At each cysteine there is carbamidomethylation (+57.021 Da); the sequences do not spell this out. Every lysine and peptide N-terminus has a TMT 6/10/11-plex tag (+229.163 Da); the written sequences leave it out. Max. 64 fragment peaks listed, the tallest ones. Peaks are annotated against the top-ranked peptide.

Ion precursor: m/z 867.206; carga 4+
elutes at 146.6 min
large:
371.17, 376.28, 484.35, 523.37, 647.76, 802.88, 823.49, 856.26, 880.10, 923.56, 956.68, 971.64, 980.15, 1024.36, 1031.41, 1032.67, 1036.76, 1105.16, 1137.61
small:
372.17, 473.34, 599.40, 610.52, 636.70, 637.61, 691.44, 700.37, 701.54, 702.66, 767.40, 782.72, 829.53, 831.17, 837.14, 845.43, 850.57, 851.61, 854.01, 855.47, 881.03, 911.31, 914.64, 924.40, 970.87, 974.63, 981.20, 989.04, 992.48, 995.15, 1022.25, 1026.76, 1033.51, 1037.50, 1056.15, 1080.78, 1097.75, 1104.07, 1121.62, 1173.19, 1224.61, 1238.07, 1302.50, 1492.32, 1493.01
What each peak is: y3 (371.17), y3+i (372.17), y4 (484.35), y5 (599.40), y6 (700.37), b10²⁺ (823.49), y7-H2O or y15-H2O²⁺ (845.43), b11²⁺ (880.10), y16²⁺ (911.31), b12²⁺ (923.56), b13²⁺ (980.15), y8 (992.48), b14²⁺ (1036.76), y9 (1121.62), b16²⁺ (1137.61), b17²⁺ (1173.19), b18²⁺ (1238.07), b19²⁺ (1302.50)
Peptide call: LKPECSTEELLSILSDAEEYTDLPVR 99%
Formula: C146[13C]8H251N33[15N]2O52S
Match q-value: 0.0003
Source protein: Activating signal cointegrator 1 complex subunit 3 (ASCC3, Q8N3C0)
Neutral mass: 3464.795 Da

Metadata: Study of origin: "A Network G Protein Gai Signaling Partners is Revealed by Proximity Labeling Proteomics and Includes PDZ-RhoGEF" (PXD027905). The biological source of the sample is Homo sapiens. The sample was digested using trypsin. MS instrument: Orbitrap Fusion | fragmentation: CID. The fragment scans are low resolution (about ±0.5 m/z).